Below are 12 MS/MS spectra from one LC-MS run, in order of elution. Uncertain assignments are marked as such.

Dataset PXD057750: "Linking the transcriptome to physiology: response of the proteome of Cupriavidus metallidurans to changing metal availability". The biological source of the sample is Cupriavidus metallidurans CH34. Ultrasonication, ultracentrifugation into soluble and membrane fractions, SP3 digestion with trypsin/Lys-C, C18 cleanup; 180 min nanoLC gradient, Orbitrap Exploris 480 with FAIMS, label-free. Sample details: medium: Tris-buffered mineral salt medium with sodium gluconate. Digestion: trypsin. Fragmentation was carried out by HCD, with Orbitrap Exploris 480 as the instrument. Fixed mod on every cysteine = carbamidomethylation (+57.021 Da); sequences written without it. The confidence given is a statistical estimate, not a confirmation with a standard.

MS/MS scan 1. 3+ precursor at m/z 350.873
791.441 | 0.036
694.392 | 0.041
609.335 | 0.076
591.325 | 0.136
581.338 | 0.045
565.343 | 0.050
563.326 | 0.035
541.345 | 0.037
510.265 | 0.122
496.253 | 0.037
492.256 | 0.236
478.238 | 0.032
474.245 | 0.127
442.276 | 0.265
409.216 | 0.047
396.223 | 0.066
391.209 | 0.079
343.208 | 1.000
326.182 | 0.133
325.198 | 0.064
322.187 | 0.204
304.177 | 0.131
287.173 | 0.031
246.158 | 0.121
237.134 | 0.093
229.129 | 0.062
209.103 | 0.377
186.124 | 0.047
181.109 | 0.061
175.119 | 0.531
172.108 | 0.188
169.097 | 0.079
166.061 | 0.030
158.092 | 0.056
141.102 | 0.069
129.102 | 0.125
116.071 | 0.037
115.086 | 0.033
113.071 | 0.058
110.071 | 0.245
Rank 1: HAISTVVPAR
Estimated confidence: firm
Calculated monoisotopic mass: 1049.5982 Da; Share of listed intensity explained: 83%; Residues whose order the peaks leave open: H1-A2
Annotated peaks: y_1 (175.119) | y_2 (246.158) | y_3 (343.208) | y_3(2+) (172.108) | y_4 (442.276) | y_5 (541.345) | b_2 (209.103) | b_3 (322.187) | b_4 (409.216) | b_5 (510.265) | b_6 (609.335) | y_1-NH3 (158.092) | y_2-NH3 (229.129) | y_3-H2O (325.198) | y_3-NH3 (326.182) | b_3-H2O (304.177) | b_4-H2O (391.209) | b_5-H2O (492.256) | b_6-H2O (591.325) | a_2 (181.109) | a_6 (581.338) | internal PA-CO (141.102) | internal PA (169.097) | immonium H (110.071)

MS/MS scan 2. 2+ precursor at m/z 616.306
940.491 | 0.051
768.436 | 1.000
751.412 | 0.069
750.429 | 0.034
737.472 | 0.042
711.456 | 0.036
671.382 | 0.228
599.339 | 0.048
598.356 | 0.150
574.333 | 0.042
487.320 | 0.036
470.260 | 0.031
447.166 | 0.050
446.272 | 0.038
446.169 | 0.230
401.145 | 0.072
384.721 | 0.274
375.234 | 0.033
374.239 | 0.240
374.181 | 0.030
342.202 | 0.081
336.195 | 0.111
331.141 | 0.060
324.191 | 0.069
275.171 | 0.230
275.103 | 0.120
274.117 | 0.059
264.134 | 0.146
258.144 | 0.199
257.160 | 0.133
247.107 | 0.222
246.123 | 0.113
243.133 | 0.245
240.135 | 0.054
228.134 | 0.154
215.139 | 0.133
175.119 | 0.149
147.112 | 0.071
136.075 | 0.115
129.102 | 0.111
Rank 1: QYGDPPQASIR
Estimated confidence: firm
Calculated monoisotopic mass: 1230.5993 Da; Share of listed intensity explained: 52%; Residues whose order the peaks leave open: Q1-Y2, G3-D4, S9-I10
Annotated peaks: y_1 (175.119) | y_3 (375.234) | y_4 (446.272) | y_5 (574.333) | y_6 (671.382) | y_6(2+) (336.195) | y_7 (768.436) | y_7(2+) (384.721) | y_9 (940.491) | y_7-H2O (750.429) | y_7-NH3 (751.412) | b_2-H2O (274.117) | b_2-NH3 (275.103) | b_3-H2O (331.141) | b_4-H2O (446.169) | a_2 (264.134) | immonium Y (136.075)

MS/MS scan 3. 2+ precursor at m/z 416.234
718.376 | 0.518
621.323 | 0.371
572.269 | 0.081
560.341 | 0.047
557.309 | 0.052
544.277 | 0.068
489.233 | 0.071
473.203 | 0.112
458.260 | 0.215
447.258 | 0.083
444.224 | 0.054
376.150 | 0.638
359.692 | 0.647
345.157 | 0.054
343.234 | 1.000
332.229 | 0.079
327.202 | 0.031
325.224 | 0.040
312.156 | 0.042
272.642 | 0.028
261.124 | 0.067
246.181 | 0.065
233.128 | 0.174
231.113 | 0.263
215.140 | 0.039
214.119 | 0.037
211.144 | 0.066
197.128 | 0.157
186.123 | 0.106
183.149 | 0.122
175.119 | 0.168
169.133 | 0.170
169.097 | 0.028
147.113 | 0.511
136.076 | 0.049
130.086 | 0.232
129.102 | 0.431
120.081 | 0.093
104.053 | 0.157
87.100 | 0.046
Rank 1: LPYDPVK
Estimated confidence: firm
Calculated monoisotopic mass: 830.4538 Da; Share of listed intensity explained: 80%; Residues whose order the peaks leave open: none
Annotated peaks: y_1 (147.113) | y_2 (246.181) | y_3 (343.234) | y_4 (458.260) | y_5 (621.323) | y_6 (718.376) | y_6(2+) (359.692) | b_2 (211.144) | b_4 (489.233) | y_1-H2O (129.102) | y_1-NH3 (130.086) | y_3-H2O (325.224) | a_2 (183.149) | internal PV-CO (169.133) | internal PV (197.128) | internal PY-CO (233.128) | internal PY (261.124) | internal DPV (312.156) | internal PYD (376.150) | internal PYDP (473.203) | internal PYDPV (572.269) | immonium Y (136.076)

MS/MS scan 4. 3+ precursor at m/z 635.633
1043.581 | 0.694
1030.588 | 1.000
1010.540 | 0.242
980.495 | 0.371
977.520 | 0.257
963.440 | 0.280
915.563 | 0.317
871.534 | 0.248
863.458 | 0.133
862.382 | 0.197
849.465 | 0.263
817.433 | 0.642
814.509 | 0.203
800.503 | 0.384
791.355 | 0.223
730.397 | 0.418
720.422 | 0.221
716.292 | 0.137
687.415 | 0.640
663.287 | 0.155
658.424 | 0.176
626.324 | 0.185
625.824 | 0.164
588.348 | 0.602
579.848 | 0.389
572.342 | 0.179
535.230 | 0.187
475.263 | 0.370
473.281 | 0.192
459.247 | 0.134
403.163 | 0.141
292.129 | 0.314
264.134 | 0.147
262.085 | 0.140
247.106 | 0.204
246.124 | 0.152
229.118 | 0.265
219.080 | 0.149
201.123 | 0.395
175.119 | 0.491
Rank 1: AM(+15.99)APEAELLTAQQACER
Estimated confidence: firm
Calculated monoisotopic mass: 1903.8768 Da; Share of listed intensity explained: 15%; Residues whose order the peaks leave open: A1-M2, A3-E7, A14-E16
Annotated peaks: y_1 (175.119) | y_4 (535.230) | y_5 (663.287) | y_6 (791.355) | y_7 (862.382) | y_8 (963.440) | b_2 (219.080) | b_7 (716.292)
Probably co-isolated: VEGDALVIGAATR (2+, m/z 636.35): b_2 (229.118) | y_5 (475.263) | y_6 (588.348) | y_7 (687.415) | y_8 (800.503) | y_9 (871.534) | y_11 (1043.581)

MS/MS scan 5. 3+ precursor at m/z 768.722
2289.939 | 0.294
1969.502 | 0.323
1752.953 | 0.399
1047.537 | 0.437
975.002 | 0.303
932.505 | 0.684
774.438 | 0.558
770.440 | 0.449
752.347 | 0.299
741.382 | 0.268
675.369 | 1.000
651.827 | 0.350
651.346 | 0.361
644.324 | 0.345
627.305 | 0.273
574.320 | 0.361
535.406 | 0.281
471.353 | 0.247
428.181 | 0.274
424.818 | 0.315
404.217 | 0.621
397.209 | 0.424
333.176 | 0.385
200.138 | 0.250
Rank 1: AKTDLDLTSGPGTDGTVTAVAGEK
Estimated confidence: good
Calculated monoisotopic mass: 2303.1492 Da; Share of listed intensity explained: 58%; Residues whose order the peaks leave open: A1-K2, T3-D6, L7-G10, P11-T13, G15-T16, A19-V20, G22-K24
Annotated peaks: y_3 (333.176) | y_4 (404.217) | y_6 (574.320) | y_7 (675.369) | y_8 (774.438) | y_10 (932.505) | y_11 (1047.537) | y_14(2+) (651.827) | b_2 (200.138) | b_6 (644.324) | b_6-NH3 (627.305) | internal PGTDG (428.181)

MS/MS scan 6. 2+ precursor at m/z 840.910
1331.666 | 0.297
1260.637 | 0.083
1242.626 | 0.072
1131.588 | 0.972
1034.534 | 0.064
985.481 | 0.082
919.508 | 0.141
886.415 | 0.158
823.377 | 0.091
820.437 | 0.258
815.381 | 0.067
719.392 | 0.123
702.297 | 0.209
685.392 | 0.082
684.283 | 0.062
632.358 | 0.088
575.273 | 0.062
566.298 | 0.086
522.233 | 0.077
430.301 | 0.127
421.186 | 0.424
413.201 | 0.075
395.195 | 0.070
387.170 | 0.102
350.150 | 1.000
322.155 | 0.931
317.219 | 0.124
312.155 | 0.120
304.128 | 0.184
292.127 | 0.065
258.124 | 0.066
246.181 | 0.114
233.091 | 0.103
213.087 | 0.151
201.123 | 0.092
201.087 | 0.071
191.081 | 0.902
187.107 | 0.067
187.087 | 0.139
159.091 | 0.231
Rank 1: YWAEPDVTSSDLAVK
Estimated confidence: firm
Calculated monoisotopic mass: 1679.8043 Da; Share of listed intensity explained: 69%; Residues whose order the peaks leave open: Y1-W2, S10-D11, V14-K15
Annotated peaks: y_2 (246.181) | y_3 (317.219) | y_4 (430.301) | y_6 (632.358) | y_7 (719.392) | y_8 (820.437) | y_9 (919.508) | y_10 (1034.534) | y_11 (1131.588) | y_11(2+) (566.298) | y_12 (1260.637) | y_13 (1331.666) | b_2 (350.150) | b_3 (421.186) | y_12-H2O (1242.626) | a_2 (322.155) | internal AE (201.087) | internal VT (201.123) | internal PD (213.087) | internal WA (258.124) | internal PDV (312.155) | internal PDVT (413.201) | immonium W (159.091)

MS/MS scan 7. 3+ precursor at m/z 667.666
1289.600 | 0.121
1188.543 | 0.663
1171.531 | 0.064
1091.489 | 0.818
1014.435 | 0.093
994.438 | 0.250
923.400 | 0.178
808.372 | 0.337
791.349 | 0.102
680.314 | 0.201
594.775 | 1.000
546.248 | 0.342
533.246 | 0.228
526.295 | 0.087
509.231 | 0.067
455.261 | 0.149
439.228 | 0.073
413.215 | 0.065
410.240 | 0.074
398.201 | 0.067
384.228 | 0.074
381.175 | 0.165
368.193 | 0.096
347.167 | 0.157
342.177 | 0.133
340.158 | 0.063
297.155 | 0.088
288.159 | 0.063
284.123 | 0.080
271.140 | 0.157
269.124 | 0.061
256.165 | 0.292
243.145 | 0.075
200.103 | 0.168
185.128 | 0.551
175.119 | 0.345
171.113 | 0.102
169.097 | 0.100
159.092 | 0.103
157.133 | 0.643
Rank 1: ALAAGAASVTPPADQFWGDR
Estimated confidence: firm
Calculated monoisotopic mass: 1999.9752 Da; Share of listed intensity explained: 86%; Residues whose order the peaks leave open: A1-L2, A4-G5, S8-V9, G18-D19
Annotated peaks: y_1 (175.119) | y_3 (347.167) | y_4 (533.246) | y_5 (680.314) | y_6 (808.372) | y_7 (923.400) | y_8 (994.438) | y_9 (1091.489) | y_9(2+) (546.248) | y_10 (1188.543) | y_10(2+) (594.775) | y_11 (1289.600) | b_2 (185.128) | b_3 (256.165) | b_5 (384.228) | b_6 (455.261) | b_7 (526.295) | y_6-NH3 (791.349) | a_2 (157.133) | internal PA (169.097) | internal AAG (200.103) | internal AAGA (271.140) | internal PAD (284.123) | internal PPAD (381.175) | immonium W (159.092)

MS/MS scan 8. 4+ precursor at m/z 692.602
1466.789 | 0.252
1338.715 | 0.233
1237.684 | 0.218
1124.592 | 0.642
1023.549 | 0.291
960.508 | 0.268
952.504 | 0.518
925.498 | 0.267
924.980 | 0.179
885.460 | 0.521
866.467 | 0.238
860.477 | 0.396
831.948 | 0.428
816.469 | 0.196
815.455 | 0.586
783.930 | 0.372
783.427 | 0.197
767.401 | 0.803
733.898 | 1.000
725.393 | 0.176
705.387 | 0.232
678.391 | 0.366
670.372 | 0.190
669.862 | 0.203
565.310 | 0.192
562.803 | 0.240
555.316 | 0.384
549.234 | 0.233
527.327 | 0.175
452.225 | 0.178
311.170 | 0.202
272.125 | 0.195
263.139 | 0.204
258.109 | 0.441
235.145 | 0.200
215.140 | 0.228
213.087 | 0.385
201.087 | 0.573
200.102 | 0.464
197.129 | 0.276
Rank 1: DAAQYVAEAEGPVGATITAHHLLYNR
Estimated confidence: firm
Calculated monoisotopic mass: 2766.3725 Da; Share of listed intensity explained: 76%; Residues whose order the peaks leave open: D1-A3, Q4-Y5, V6-E8, Y24-R26
Annotated peaks: y_3 (452.225) | y_4 (565.310) | y_5 (678.391) | y_6 (815.455) | y_7 (952.504) | y_8 (1023.549) | y_9 (1124.592) | y_9(2+) (562.803) | y_10 (1237.684) | y_11 (1338.715) | y_11(2+) (669.862) | y_12(2+) (705.387) | y_13 (1466.789) | y_13(2+) (733.898) | y_14(2+) (783.427) | y_15(2+) (831.948) | y_16(2+) (860.477) | y_17(2+) (924.980) | y_18(2+) (960.508) | b_3 (258.109) | b_5 (549.234) | y_13-NH3(2+) (725.393) | internal PV (197.129) | internal AQ (200.102) | internal AE (201.087) | internal TI (215.140) | internal YV-CO (235.145) | internal YV (263.139) | internal AEA (272.125) | internal GPVG (311.170) | y_14(2+) M+1 (783.930)

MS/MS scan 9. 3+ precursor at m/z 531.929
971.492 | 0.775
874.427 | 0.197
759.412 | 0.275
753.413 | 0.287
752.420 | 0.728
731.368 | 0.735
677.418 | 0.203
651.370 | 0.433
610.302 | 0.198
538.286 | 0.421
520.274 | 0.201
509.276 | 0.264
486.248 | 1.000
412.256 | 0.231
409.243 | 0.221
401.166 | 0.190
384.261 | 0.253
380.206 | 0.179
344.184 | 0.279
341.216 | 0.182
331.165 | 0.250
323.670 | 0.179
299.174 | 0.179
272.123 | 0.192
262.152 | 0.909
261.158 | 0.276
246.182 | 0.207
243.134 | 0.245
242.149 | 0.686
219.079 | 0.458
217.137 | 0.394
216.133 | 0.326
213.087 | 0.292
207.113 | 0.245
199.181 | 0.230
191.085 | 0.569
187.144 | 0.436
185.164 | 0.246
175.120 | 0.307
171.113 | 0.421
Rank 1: SGFSMLPDLHFTGGK
Estimated confidence: good
Calculated monoisotopic mass: 1592.7657 Da; Share of listed intensity explained: 22%; Residues whose order the peaks leave open: S1-L6, F11-T12, G13-K15
Annotated peaks: y_3 (261.158) | y_5 (509.276) | y_6(2+) (323.670) | y_7 (759.412) | y_7(2+) (380.206) | y_8 (874.427) | y_9 (971.492) | y_9(2+) (486.248)

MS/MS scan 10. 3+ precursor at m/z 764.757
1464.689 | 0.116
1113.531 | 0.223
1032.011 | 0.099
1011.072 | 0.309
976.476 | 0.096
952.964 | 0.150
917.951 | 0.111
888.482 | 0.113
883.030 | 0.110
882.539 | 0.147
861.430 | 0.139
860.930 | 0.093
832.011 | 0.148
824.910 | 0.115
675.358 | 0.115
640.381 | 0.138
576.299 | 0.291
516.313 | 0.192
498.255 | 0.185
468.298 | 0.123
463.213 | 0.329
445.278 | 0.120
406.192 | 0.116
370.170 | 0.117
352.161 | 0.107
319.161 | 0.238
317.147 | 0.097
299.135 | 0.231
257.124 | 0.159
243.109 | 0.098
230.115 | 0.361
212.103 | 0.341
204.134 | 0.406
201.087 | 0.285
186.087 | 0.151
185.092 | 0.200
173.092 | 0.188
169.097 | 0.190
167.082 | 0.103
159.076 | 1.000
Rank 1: AEAPCTPLRPLVVTFTAPVPR
Estimated confidence: good
Calculated monoisotopic mass: 2291.2460 Da; Share of listed intensity explained: 18%; Residues whose order the peaks leave open: A1-E2, P4-C5, P7-V13, T14-F15, T16-A17, P18-R21
Annotated peaks: y_4 (468.298) | y_6 (640.381) | y_8 (888.482) | y_15(2+) (832.011) | y_16(2+) (882.539) | y_18(2+) (1011.072) | b_2 (201.087) | a_2 (173.092)

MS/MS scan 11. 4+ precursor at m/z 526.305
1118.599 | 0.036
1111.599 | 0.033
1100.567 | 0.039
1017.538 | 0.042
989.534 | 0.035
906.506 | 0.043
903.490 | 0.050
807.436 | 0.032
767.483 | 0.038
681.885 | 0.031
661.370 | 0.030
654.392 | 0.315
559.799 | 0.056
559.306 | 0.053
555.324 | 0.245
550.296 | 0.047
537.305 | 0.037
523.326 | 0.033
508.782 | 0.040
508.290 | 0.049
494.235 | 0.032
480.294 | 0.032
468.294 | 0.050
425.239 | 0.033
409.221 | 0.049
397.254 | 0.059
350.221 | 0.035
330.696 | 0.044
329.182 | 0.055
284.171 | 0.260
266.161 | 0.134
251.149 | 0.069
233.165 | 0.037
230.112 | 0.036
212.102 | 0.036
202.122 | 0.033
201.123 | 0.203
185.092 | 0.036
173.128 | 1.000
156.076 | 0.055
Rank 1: TVQTVLVHLENTIVSAIHK
Estimated confidence: firm
Calculated monoisotopic mass: 2101.1895 Da; Share of listed intensity explained: 74%; Residues whose order the peaks leave open: T1-V2, T4-L9, E10-T12, H18-K19
Annotated peaks: y_2 (284.171) | y_3 (397.254) | y_4 (468.294) | y_5 (555.324) | y_6 (654.392) | y_7 (767.483) | y_10 (1111.599) | b_2 (201.123) | b_3 (329.182) | y_2-H2O (266.161) | y_5-H2O (537.305) | a_2 (173.128) | internal QT-H2O (212.102) | internal QT (230.112) | internal HL (251.149) | internal SAIH (409.221) | internal HLEN (494.235)

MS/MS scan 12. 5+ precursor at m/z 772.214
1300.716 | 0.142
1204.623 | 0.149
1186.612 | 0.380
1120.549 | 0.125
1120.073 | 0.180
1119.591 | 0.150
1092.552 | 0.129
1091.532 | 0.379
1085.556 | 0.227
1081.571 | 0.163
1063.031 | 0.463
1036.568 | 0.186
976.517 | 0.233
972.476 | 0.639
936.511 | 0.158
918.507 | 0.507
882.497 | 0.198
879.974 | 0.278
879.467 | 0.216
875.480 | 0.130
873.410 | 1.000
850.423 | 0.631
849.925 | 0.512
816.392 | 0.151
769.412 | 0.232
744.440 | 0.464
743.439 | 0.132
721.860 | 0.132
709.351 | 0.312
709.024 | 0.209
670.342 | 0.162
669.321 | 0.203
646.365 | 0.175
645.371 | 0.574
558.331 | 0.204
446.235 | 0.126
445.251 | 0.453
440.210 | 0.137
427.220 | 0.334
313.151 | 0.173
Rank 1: RDLPEHMAALAEHNIPTIDLLVVNLYPFQQTVAK
Estimated confidence: tentative
Annotated peaks: y_8 (918.507) | y_9 (1081.571) | b_7(2+) (440.210) | b_15(2+) (849.925) | b_19(2+) (1063.031) | b_19(3+) (709.024) | b_15(2+) M+1 (850.423)
Probably co-isolated: GDSVTLVGFGSFSSGK (2+, m/z 772.88): y_7 (669.321) | y_8 (816.392) | y_9 (873.410) | y_10 (972.476) | y_12 (1186.612)